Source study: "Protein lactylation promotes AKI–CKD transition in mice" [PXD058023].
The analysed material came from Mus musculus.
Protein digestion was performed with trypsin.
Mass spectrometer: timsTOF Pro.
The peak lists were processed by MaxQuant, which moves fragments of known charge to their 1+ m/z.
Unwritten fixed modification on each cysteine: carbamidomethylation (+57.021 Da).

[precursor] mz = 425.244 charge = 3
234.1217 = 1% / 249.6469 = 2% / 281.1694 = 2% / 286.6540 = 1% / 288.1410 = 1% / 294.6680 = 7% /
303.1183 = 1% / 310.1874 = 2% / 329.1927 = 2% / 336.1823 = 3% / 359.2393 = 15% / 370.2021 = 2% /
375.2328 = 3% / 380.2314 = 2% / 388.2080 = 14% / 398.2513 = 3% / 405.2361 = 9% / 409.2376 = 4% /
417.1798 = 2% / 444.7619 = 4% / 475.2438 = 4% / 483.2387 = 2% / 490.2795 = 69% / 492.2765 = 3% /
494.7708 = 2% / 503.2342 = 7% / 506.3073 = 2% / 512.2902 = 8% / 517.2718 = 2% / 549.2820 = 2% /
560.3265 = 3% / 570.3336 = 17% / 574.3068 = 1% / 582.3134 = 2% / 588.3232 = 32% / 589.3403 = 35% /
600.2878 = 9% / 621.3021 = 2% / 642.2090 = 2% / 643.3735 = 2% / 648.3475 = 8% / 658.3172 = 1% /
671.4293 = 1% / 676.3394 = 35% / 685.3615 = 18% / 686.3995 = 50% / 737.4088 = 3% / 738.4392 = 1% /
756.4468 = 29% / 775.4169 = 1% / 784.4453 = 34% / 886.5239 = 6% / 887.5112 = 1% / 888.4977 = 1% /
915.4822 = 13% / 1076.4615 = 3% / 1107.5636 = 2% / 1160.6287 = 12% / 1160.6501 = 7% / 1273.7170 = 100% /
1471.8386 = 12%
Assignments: y3 +ALR (359.2393) | y4 +M (490.2795) | y6 +PV (686.3995) | y8^2 +HK[Lactyl] (512.2902) | y9 +H (1160.6287) | b3 +LHH (388.2080) | b4 +K[Lactyl] (588.3232) | b4^2 (294.6680) | b6 +PV (784.4453) | b7 +M (915.4822) | a4 (560.3265) | a6 (756.4468) | p (1273.7170)
Hits:
1. LHHK[Lactyl]PVMALR (prob. 90%)
Mods: lactylation on K4
Calculated monoisotopic mass: 1272.7125 Da
Bonds covered: 6 of 9
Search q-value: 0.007
Species: Mus musculus
Order taken from the database: P5-V6, A8-R10